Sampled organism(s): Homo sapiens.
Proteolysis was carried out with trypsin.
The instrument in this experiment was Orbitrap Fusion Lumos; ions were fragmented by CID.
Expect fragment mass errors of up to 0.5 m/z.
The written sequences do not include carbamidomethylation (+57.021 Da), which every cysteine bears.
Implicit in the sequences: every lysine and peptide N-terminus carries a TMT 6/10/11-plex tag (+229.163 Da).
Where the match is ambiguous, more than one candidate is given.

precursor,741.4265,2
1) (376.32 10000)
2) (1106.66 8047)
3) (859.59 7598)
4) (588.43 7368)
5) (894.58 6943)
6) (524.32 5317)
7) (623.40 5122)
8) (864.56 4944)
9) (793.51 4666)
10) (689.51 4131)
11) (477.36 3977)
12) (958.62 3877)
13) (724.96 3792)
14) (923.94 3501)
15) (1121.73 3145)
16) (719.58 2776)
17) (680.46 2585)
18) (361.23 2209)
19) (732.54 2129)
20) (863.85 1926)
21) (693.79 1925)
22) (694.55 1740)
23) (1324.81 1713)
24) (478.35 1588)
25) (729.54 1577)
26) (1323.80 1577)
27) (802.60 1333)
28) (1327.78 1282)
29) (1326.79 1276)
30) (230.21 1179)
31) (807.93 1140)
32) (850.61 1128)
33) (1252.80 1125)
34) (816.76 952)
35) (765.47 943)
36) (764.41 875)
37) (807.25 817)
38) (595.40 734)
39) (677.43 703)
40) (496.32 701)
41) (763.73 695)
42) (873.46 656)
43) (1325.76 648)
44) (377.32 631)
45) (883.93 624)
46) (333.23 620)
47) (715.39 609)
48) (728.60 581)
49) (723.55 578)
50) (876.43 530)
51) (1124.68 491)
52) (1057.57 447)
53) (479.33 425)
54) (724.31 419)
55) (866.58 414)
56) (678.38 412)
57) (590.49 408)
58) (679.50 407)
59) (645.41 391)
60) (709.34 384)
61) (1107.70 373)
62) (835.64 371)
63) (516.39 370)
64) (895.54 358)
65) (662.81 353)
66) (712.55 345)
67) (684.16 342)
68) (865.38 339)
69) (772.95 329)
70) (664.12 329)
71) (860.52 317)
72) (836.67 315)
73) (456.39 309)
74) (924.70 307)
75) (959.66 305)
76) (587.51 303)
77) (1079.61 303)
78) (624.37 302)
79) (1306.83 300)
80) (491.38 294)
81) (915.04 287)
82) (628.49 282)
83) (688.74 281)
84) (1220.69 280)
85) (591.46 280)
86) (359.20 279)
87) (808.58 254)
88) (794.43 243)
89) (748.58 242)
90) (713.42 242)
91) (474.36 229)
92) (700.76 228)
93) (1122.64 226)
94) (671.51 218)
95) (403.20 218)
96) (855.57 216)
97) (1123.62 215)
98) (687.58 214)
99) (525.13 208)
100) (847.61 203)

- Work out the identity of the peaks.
  333.23 [a1] | 361.23 [b1] | 376.32 [y1] | 377.32 [y1 13C] | 474.36 [y2-NH3] | 491.38 [y2] | 496.32 [a2] | 524.32 [b2] | 525.13 [b2 13C] | 588.43 [y3] | 595.40 [a3] | 623.40 [b3] | 624.37 [b3 13C] | 671.51 [y4-H2O] | 680.46 [b4] | 689.51 [y4] | 732.54 [p-H2O 2+] | 793.51 [b5] | 794.43 [b5 13C] | 802.60 [y5] | 859.59 [y6] | 860.52 [y6 13C] | 866.58 [a6] | 894.58 [b6] | 895.54 [b6 13C] | 958.62 [y7] | 959.66 [y7 13C] | 1106.66 [b8] | 1107.70 [b8 13C] | 1121.73 [y8] | 1122.64 [y8 13C]

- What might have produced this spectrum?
  MYVGLTPDK
ID confidence: 0.99

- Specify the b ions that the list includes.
  b1, b2, b3, b4, b5, b6 and b8.

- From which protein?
  DNA topoisomerase 3-alpha (TOP3A, Q13472), residues 549 to 557.

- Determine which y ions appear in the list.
  y1, y2, y3, y4, y5, y6, y7 and y8.

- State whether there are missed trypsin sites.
  No missed cleavages.